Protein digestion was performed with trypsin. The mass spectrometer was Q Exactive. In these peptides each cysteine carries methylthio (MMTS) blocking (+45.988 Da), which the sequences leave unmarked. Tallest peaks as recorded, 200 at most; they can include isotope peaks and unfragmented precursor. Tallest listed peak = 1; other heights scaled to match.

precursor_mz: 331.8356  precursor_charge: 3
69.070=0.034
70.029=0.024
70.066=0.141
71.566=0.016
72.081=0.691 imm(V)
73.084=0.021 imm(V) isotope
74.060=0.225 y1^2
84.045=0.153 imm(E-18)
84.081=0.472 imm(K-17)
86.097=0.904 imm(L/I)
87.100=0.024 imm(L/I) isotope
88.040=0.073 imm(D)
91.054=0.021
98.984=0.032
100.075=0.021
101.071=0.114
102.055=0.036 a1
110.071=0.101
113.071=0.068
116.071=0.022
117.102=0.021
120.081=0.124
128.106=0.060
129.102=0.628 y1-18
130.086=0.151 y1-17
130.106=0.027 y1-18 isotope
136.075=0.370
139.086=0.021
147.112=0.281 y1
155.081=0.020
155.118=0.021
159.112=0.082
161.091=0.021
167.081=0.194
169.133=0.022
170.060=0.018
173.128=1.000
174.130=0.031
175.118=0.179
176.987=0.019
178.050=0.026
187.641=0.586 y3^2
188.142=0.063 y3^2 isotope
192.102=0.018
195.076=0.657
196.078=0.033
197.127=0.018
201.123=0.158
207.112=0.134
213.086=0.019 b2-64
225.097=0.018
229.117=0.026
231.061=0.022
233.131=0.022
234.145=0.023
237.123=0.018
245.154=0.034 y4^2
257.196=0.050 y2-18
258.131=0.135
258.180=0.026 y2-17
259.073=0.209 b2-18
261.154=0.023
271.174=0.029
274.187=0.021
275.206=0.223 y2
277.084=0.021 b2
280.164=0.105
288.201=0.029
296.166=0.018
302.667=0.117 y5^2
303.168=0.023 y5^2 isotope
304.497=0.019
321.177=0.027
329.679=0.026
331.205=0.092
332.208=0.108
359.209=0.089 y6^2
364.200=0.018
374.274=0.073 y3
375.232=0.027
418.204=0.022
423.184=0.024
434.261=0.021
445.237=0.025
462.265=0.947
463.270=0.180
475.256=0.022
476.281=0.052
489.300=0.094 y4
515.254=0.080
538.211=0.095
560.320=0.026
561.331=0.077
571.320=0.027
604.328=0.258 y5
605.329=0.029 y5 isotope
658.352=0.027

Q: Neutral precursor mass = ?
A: Take the m/z, subtract 1.00728, multiply what remains by 3, and you get 992.485 Da.

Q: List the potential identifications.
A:
#1 EM(ox)IDDVKK - high